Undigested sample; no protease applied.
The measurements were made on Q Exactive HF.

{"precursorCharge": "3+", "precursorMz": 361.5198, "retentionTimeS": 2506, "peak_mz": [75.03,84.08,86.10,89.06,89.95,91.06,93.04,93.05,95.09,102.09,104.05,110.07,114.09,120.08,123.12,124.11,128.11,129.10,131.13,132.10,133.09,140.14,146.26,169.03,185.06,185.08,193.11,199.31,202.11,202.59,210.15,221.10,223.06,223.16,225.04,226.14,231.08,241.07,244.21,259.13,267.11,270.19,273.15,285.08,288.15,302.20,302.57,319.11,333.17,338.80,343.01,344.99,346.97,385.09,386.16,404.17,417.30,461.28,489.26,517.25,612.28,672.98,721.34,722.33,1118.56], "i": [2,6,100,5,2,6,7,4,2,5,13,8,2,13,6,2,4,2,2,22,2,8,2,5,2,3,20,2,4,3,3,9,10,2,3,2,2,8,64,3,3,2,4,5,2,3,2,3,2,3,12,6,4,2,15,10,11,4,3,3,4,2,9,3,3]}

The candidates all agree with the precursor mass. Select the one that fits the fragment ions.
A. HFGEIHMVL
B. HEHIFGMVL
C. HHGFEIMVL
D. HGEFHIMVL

The answer is HEHIFGMVL, option B.

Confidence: probable
Matched peaks:
86.10 imm. L/I
104.05 imm. M
110.07 imm. H
114.09 y1-H2O
120.08 imm. F
132.10 y1
202.59 b3^2+
259.13 b4^2+
267.11 b2
386.16 b3-H2O
404.17 b3
489.26 a4
517.25 b4
721.34 b6